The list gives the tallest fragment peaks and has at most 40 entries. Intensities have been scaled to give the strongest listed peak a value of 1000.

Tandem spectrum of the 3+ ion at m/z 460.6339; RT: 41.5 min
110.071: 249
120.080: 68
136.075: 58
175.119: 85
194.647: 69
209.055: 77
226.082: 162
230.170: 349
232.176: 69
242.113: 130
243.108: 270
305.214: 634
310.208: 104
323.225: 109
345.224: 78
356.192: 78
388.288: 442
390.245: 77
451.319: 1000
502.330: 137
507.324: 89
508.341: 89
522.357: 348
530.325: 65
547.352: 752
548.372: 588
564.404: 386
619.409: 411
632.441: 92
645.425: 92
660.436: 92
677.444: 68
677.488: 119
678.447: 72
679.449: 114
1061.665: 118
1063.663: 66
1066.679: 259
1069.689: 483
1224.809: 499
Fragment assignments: y1 +K(tmtpro) = 451.319, y2 +A = 522.357, y3 +P = 619.409, y3++ = 310.208, b2 +K(tmtpro)N = 547.352, b3 +I = 660.436, b2-NH3 = 530.325, a3 = 632.441, tag ion = 305.214
Suggested sequence: K(tmtpro)NITPAK(tmtpro) (medium)
Neutral mass: 1378.880 Da

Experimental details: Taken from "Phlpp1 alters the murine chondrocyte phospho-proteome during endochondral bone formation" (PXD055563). Species of origin: Mus musculus. Sample details: material: chondrocytes; extract: total protein (unenriched); fraction: 09. Protease used: trypsin. Spectrometer: Orbitrap Fusion Lumos.